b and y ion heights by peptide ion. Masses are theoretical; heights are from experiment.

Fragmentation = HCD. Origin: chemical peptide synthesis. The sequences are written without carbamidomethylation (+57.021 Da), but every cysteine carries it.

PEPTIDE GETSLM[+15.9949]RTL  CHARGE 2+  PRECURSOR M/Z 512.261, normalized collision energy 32
(132.102,500) <y1>
(187.071,7997) <b2>
(233.150,700) <y2>
(288.119,1600) <b3>
(325.189,1300) <y5(2+)>
(368.705,1000) <y6(2+)>
(375.151,300) <b4>
(389.251,3100) <y3>
(419.229,1600) <y7(2+)>
(536.286,8598) <y4>
(649.370,7797) <y5>
(736.402,9999) <y6>
(791.372,400) <b7>
(837.450,6899) <y7>
(892.419,300) <b8>

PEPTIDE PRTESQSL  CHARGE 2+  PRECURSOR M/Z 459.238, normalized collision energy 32
(132.102,6000) <y1>
(219.134,6098) <y2>
(242.629,800) <b4(2+)>
(254.161,1800) <b2>
(286.145,1200) <b5(2+)>
(350.175,1200) <b6(2+)>
(355.209,300) <b3>
(393.691,600) <b7(2+)>
(484.251,4299) <b4>
(571.283,5698) <b5>
(664.315,200) <y6>
(699.342,9999) <b6>
(786.374,3200) <b7>
(820.416,200) <y7>

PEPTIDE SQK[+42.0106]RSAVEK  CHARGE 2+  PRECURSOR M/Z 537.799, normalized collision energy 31
(147.113,6498) <y1>
(216.098,1200) <b2>
(276.155,4399) <y2>
(350.690,1000) <b6(2+)>
(375.224,900) <y3>
(400.225,700) <b7(2+)>
(430.253,300) <y7(2+)>
(446.261,300) <y4>
(464.746,700) <b8(2+)>
(494.283,800) <y8(2+)>
(533.293,300) <y5>
(542.305,600) <b4>
(629.337,200) <b5>
(689.394,600) <y6>
(700.374,3798) <b6>
(799.442,9999) <b7>
(859.500,2400) <y7>
(928.485,8598) <b8>

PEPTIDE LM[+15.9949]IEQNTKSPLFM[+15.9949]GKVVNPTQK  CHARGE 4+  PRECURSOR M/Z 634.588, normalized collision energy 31
(147.113,3901) <y1>
(261.127,8290) <b2>
(275.171,1708) <y2>
(374.211,1463) <b3>
(376.219,488) <y3>
(457.277,488) <y8(2+)>
(473.272,3415) <y4>
(485.788,732) <y9(2+)>
(492.274,975) <y13(3+)>
(503.253,488) <b4>
(521.285,244) <y14(3+)>
(579.795,488) <b10(2+)>
(587.315,2439) <y5>
(617.323,488) <b16(3+)>
(631.312,488) <b5>
(632.840,1708) <y11(2+)>
(635.680,1463) <y17(3+)>
(636.337,488) <b11(2+)>
(678.366,1463) <y18(3+)>
(686.383,3415) <y6>
(688.360,244) <b18(3+)>
(689.382,732) <y12(2+)>
(721.381,4389) <y19(3+)>
(737.908,4389) <y13(2+)>
(745.355,732) <b6>
(754.394,732) <b20(3+)>
(759.075,9999) <y20(3+)>
(781.424,4633) <y14(2+)>
(785.452,3659) <y7>
(808.087,3659) <y21(3+)>
(845.471,1219) <y15(2+)>
(895.995,732) <y16(2+)>
(953.017,732) <y17(2+)>
(970.568,1708) <y9>
(1017.046,732) <y18(2+)>
(1081.567,488) <y19(2+)>
(1117.603,488) <y10>

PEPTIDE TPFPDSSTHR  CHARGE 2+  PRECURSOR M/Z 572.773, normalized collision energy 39
(175.119,2700) <y1>
(199.108,3100) <b2>
(312.178,500) <y2>
(346.176,800) <b3>
(400.188,2600) <y7(2+)>
(413.226,400) <y3>
(473.723,300) <y8(2+)>
(500.258,600) <y4>
(587.290,6298) <y5>
(702.317,3200) <y6>
(799.369,9999) <y7>
(946.438,2099) <y8>
(1043.490,200) <y9>

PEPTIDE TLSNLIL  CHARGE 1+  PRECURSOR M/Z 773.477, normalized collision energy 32
(215.139,2700) <b2>
(302.171,1000) <b3>
(416.214,3701) <b4>
(529.298,9999) <b5>
(642.382,1400) <b6>

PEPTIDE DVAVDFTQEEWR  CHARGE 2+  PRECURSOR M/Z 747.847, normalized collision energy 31
(175.119,700) <y1>
(215.103,6298) <b2>
(286.140,7402) <b3>
(361.198,1400) <y2>
(385.208,500) <b4>
(490.241,700) <y3>
(498.233,100) <y7(2+)>
(500.235,200) <b5>
(619.283,1200) <y4>
(747.342,1700) <y5>
(748.351,200) <b7>
(848.390,3401) <y6>
(995.458,3701) <y7>
(1110.485,9999) <y8>
(1209.553,2900) <y9>
(1280.591,2099) <y10>

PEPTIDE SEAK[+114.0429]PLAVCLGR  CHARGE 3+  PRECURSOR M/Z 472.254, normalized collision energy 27
(175.119,1100) <y1>
(217.082,3501) <b2>
(232.140,1200) <y2>
(253.131,1100) <y4(2+)>
(288.119,700) <b3>
(302.665,1800) <y5(2+)>
(345.224,2300) <y3>
(406.219,800) <b7(2+)>
(443.252,1300) <y8(2+)>
(505.255,9999) <y4>
(530.257,1100) <b4>
(564.321,1400) <y9(2+)>
(599.840,900) <y10(2+)>
(604.324,4799) <y5>
(675.361,3999) <y6>
(740.394,400) <b6>
(788.445,1000) <y7>
(811.431,3000) <b7>
(885.497,5600) <y8>
(910.499,600) <b8>

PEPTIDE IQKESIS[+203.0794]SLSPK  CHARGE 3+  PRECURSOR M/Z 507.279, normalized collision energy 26
(147.113,300) <y1>
(242.150,9999) <b2>
(244.166,3401) <y2>
(331.198,2099) <y3>
(370.245,900) <b3>
(499.287,2400) <b4>
(531.314,700) <y5>
(586.320,800) <b5>
(639.843,1400) <y10(2+)>
(699.404,800) <b6>
(703.872,400) <y11(2+)>
(821.425,800) <y6>

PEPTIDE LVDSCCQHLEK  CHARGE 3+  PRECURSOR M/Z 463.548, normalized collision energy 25
(147.113,800) <y1>
(213.160,1200) <b2>
(276.155,500) <y2>
(328.187,100) <b3>
(389.239,400) <y3>
(487.713,900) <y7(2+)>
(526.298,400) <y4>
(531.229,2099) <y8(2+)>
(588.742,9999) <y9(2+)>
(638.276,2700) <y10(2+)>
(654.357,200) <y5>
(814.388,500) <y6>
(974.418,200) <y7>

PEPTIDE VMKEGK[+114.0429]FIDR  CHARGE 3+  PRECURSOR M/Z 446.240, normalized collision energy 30
(175.119,2700) <y1>
(231.116,500) <b2>
(290.146,1600) <y2>
(394.210,200) <b6(2+)>
(396.722,300) <y5(2+)>
(403.230,2300) <y3>
(425.233,200) <y6(2+)>
(488.254,300) <b4>
(489.754,200) <y7(2+)>
(550.298,3701) <y4>
(553.801,9999) <y8(2+)>
(581.800,200) <b9(2+)>
(619.322,9501) <y9(2+)>
(792.436,800) <y5>
(849.458,3000) <y6>
(978.500,5698) <y7>
(1106.595,400) <y8>

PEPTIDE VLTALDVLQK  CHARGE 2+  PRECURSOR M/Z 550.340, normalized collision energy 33
(147.113,800) <y1>
(213.160,4199) <b2>
(275.171,1600) <y2>
(314.207,800) <b3>
(358.221,200) <y6(2+)>
(385.245,300) <b4>
(388.255,2400) <y3>
(487.324,1899) <y4>
(602.351,2700) <y5>
(613.356,900) <b6>
(715.435,3899) <y6>
(786.472,3401) <y7>
(887.520,9999) <y8>
(1000.604,1000) <y9>

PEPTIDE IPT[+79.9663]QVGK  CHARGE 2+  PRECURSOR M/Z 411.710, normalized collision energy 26
(147.113,300) <y1>
(204.134,500) <y2>
(211.144,400) <b2>
(303.203,100) <y3>
(355.168,9999) <y6(2+)>
(431.261,300) <y4>
(619.285,100) <b5>
(709.328,1999) <y6>